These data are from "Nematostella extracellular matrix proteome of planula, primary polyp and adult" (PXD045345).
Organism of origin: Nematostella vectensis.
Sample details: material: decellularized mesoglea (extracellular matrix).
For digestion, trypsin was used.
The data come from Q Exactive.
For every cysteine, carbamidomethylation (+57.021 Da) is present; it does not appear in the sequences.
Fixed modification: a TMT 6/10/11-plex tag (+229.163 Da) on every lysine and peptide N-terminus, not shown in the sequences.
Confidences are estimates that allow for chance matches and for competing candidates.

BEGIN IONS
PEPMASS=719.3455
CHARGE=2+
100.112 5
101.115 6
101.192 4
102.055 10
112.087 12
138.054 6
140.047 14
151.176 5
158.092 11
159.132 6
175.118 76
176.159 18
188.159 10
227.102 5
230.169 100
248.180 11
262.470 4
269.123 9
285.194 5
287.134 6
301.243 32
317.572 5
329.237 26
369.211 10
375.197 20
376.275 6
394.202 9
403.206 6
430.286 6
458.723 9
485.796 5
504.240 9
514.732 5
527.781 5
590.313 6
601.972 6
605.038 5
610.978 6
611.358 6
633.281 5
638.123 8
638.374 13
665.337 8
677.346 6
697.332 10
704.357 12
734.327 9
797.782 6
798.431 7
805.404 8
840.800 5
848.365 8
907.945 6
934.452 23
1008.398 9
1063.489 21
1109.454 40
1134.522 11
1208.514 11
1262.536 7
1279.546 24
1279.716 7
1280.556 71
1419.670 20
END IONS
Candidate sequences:
* VTCNTEEAER, 0.99
Modified residues: only the fixed ones
Explained intensity: 54%
Cleavages seen: 9 of 9
Protein: Uncharacterized protein (NEMVEDRAFT_v1g135950, A7SWX7)
Taxon: Nematostella vectensis
Observed mass: 1436.676 Da
Order not shown by the fragments: none
Assigned peaks:
175.118,y1 +R
375.197,y3 +AE
504.240,y4 +E
633.281,y5 +E
734.327,y6 +T
848.365,y7 +N
1008.398,y8 +C
1109.454,y9 +T
329.237,b1 +V
430.286,b2 +T
590.313,b3 +C
704.357,b4 +N
805.404,b5 +T
934.452,b6 +E
1063.489,b7 +E
1134.522,b8 +A
158.092,y1-NH3
287.134,y2-NH3
301.243,a1
102.055,imm(E)
112.087,imm(R-NH3)
230.169,tag ion